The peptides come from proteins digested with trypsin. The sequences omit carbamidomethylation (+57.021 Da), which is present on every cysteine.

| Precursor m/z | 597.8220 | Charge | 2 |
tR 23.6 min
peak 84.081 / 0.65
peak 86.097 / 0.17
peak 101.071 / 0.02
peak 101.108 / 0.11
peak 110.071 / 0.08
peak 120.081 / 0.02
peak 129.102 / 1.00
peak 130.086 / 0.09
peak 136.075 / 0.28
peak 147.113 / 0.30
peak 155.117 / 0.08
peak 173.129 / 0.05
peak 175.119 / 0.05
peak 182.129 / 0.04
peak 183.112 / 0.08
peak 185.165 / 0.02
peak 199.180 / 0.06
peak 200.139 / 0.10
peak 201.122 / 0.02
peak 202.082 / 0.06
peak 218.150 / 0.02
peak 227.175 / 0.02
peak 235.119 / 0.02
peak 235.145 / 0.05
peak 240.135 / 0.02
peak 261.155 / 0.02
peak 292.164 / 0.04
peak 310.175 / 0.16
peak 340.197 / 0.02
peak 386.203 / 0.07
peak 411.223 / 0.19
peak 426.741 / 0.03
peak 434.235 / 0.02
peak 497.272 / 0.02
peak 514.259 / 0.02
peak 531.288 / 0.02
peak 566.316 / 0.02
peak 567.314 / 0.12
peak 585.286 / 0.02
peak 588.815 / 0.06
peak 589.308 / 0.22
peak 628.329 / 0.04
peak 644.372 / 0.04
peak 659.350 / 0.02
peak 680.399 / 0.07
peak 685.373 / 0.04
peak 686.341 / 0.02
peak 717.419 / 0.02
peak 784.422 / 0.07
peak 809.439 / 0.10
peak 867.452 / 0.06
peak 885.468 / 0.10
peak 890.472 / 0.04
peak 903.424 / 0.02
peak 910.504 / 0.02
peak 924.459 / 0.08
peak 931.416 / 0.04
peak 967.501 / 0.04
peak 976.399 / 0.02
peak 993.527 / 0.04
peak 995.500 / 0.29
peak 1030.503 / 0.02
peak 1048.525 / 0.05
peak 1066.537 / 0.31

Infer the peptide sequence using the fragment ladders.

Precursor m/z 597.8220, charge 2+, neutral mass 1193.629 Da.

y series, C-terminal end first, starting from the mass of water plus a proton (19.018):
y1 147.113: +128.095 = K
y2 310.175: +163.062 = Y
y3 411.223: +101.048 = T
y ion 567.314: +156.091 = a gap that fits R, or G + V (order open)
y ion 680.399: +113.085 = L/I
y ion 809.439: +129.040 = E
y ion 924.459: +115.020 = D
y ion 995.500: +71.041 = A
y ion 1066.537: +71.037 = A
From: last y ion; to: whole peptide (MH+); difference: 128.10 = K

b ions in order from the N-terminus, measured from a proton (1.007):
b2 200.139: +199.132 = a gap that fits A + K (order open)
b ion 386.203: +186.064 = a gap that fits W, or A + D, or E + G (order open)
b ion 628.329: +242.126 = a gap that fits E + L/I, or K + N (order open)
b ion 784.422: +156.093 = a gap that fits R, or G + V (order open)
b ion 885.468: +101.046 = T
b ion 1048.525: +163.057 = Y
Spacing between the final b ion and MH+ minus water: 128.10 = K

What the steps support is KAADEL(156.093 Da)TYK; they leave the rest open. L is written for L/I.

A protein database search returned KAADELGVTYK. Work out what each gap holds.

GV accounts for the 156.093 gap (calc. 156.090).
The peptide's calculated mass is 1193.629 Da.

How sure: 0.99
Peaks accounted for: {"y_1": 147.11, "y_2": 310.18, "y_3": 411.22, "y_5": 567.31, "y_6": 680.40, "y_7": 809.44, "y_8": 924.46, "y_9": 995.50, "y_10": 1066.54, "b_2": 200.14, "b_4": 386.20, "b_6": 628.33, "b_8": 784.42, "b_9": 885.47, "b_10": 1048.53, "y_1-18": 129.10, "y_1-17": 130.09, "y_2-18": 292.16, "b_2-18": 182.13, "b_2-17": 183.11, "b_9-18": 867.45, "b_9-18(2+)": 434.24, "a_1": 101.11, "prec-18(2+)": 588.82, "prec-17(2+)": 589.31, "int(VT-28)": 173.13, "int(VT)": 201.12, "imm. K-17": 84.08, "imm. L/I": 86.10, "imm. Y": 136.08}